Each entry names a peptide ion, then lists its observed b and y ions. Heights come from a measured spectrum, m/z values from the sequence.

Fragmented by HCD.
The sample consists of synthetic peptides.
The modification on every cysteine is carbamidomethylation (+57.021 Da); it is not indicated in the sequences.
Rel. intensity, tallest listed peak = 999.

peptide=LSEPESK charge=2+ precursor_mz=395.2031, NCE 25
  '147.113','60' "y1"
  '201.123','220' "b2"
  '234.145','180' "y2"
  '363.187','20' "y3"
  '460.240','549' "y4"
  '589.283','390' "y5"
  '676.315','999' "y6"

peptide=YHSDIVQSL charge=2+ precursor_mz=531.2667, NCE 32
  '110.071','80' "immonium H"
  '132.102','749' "y1"
  '219.134','709' "y2"
  '301.130','480' "b2"
  '347.193','60' "y3"
  '388.162','60' "b3"
  '465.719','30' "b8^2+"
  '503.188','390' "b4"
  '616.273','999' "b5"
  '715.341','599' "b6"
  '843.400','160' "b7"

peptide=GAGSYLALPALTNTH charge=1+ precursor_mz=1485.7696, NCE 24
  '585.299','70' "y5"
  '620.304','30' "b7"
  '733.388','80' "b8"
  '753.389','999' "y7"
  '866.473','160' "y8"
  '901.478','60' "b10"
  '937.510','120' "y9"
  '1014.562','130' "b11"
  '1050.594','40' "y10"
  '1115.609','80' "b12"
  '1229.652','40' "b13"
  '1330.700','120' "b14"
  '1357.711','50' "y13"

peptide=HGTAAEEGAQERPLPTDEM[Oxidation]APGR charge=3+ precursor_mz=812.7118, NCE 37
  '175.119','80' "y1"
  '195.088','999' "b2"
  '296.135','160' "b3"
  '329.193','150' "y3"
  '367.172','80' "b4"
  '400.230','80' "y4"
  '438.210','80' "b5"
  '495.221','20' "y9^2+"
  '541.231','10' "b11^2+"
  '547.266','20' "y5"
  '567.252','40' "b6"
  '619.281','20' "b12^2+"
  '676.308','100' "y6"
  '678.340','30' "y12^2+"
  '696.295','40' "b7"
  '724.350','30' "b14^2+"
  '753.316','20' "b8"
  '824.353','20' "b9"
  '870.920','50' "y16^2+"
  '880.914','50' "b17^2+"
  '892.383','10' "y8"
  '935.442','30' "y17^2+"
  '945.435','20' "b18^2+"
  '952.412','10' "b10"
  '989.436','50' "y9"
  '999.963','40' "y18^2+"
  '1035.481','40' "y19^2+"
  '1071.000','40' "y20^2+"
  '1121.524','50' "y21^2+"
  '1150.035','90' "y22^2+"
  '1199.573','30' "y11"

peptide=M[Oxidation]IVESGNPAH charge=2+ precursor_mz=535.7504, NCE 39
  '156.077','999' "y1"
  '227.114','120' "y2"
  '261.127','310' "b2"
  '324.167','759' "y3"
  '356.156','30' "y7^2+"
  '360.195','240' "b3"
  '438.210','30' "y4"
  '489.238','10' "b4"
  '495.231','60' "y5"
  '582.263','110' "y6"
  '711.306','80' "y7"
  '810.374','90' "y8"